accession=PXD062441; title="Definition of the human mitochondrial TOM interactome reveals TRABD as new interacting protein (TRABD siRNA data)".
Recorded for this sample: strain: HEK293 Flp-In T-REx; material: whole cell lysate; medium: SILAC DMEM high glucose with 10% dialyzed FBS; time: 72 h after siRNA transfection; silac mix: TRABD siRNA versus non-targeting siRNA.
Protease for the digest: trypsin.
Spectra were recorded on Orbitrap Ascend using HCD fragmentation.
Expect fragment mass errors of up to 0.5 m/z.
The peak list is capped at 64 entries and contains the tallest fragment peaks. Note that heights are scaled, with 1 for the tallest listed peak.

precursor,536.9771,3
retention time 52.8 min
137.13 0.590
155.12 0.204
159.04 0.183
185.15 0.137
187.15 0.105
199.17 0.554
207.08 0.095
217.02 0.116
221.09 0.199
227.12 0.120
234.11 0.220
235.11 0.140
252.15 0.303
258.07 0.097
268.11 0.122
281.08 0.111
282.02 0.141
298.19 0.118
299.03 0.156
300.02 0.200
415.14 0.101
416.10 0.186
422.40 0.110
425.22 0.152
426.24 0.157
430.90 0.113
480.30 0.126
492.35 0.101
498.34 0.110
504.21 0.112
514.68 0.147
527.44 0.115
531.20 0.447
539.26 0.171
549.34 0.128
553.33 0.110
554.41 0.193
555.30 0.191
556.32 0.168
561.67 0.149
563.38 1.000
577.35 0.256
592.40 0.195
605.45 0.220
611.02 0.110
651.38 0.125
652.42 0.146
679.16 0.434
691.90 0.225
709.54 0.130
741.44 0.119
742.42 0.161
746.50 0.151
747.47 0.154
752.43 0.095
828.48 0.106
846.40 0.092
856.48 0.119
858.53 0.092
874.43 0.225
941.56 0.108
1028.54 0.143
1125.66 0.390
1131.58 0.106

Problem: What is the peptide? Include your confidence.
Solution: LISGLPSLNHPVEPK[Label:13C(6)15N(2)]
Est. probability: 0.99
Not ruled out: none close

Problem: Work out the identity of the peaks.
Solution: 563.38: y10++ | 137.13: y1-H2O | 199.17: a2 | 531.20: precursor-H2O+++ | 679.16: b13++ | 1125.66: y10 | 252.15: y2 | 577.35: y5 | 691.90: y13++ | 155.12: y1 | 514.68: y9++ | 1028.54: y9 | 480.30: y4 | 227.12: b2 | 941.56: y8 | 828.48: y7 | 415.14: y7++

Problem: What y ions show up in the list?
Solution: y1, y2, y4, y5, y7, y8, y9, y10 and y13.

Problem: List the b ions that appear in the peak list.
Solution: b2 and b13.

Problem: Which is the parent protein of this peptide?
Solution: N-alpha-acetyltransferase 25, NatB auxiliary subunit (NAA25, Q14CX7), residues 696 to 710.